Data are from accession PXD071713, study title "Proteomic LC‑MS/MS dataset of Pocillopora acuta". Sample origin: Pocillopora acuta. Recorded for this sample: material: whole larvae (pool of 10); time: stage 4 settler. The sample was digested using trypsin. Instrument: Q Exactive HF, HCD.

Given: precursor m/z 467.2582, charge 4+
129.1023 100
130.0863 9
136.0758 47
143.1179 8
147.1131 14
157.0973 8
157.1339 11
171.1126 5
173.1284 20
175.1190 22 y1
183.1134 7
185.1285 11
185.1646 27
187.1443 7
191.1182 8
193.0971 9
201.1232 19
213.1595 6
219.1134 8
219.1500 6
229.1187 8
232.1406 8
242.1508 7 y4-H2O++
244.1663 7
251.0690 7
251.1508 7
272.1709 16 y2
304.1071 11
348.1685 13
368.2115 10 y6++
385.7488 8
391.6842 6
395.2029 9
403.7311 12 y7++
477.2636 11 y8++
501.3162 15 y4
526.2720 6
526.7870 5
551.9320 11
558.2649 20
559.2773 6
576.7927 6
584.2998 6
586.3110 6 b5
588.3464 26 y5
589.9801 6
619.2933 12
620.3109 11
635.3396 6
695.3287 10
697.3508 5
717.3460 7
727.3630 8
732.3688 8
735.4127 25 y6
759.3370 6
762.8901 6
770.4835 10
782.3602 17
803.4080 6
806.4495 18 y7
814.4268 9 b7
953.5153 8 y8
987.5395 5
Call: VKDKDVEVFAFSTKPR [99%]
Modified residues: none | Theoretical neutral mass: 1865.0047 Da | Bonds covered: 9 of 15 | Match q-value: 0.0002 | Residues whose order the peaks leave open: V1-D5, V6-E7, T13-K14
Another precursor seems to contribute: VIGYGHSTGVLSHYYGR [z=4] - b2 213.1595, y2 232.1406, y3 395.2029, y4 558.2649, y5 695.3287, y6 782.3602